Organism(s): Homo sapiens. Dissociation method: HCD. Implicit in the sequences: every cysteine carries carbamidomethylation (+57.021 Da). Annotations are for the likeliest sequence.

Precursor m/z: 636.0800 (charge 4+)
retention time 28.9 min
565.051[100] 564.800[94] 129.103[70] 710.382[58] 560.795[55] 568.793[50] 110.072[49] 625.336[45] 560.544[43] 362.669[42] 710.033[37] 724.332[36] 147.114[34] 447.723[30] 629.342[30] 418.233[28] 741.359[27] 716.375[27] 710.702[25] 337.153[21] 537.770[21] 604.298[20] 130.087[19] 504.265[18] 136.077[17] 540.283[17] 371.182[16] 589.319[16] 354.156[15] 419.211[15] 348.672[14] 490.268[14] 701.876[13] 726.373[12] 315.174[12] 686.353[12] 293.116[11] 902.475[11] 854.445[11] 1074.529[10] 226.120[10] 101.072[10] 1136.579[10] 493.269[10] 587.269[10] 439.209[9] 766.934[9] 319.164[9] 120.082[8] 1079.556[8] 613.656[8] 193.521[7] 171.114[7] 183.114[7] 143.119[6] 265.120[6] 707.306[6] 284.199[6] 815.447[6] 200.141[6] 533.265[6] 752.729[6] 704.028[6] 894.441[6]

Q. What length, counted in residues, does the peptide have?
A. 23 residues in total.

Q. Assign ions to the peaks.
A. y21++++ M+1 = 565.051; y21++++ = 564.800; y1-H2O = 129.103; y14++ = 710.382; y11++ = 568.793; Imm-H = 110.072; y12++ = 625.336; y7-NH3++ = 362.669; y20+++ = 710.033; y7-NH3 = 724.332; y1 = 147.114; y4 = 418.233; y7 = 741.359; y6 = 604.298; y1-NH3 = 130.087; y10++ = 540.283; y7++ = 371.182; y8-NH3++ = 419.211; y14-NH3++ = 701.876; y19+++ = 686.353; y8 = 854.445; internal-PQ = 226.120; Imm-Q = 101.072; y11 = 1136.579; y6-NH3 = 587.269; y15++ = 766.934; y3 = 319.164; y10 = 1079.556; internal-LG = 171.114; internal-LG-CO = 143.119; internal-LGI = 284.199; internal-KA = 200.141; y5 = 533.265; y21+++ = 752.729

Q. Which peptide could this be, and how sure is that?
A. ERKAEEEHLGILGPQLHADVGDK
Confidence: 99%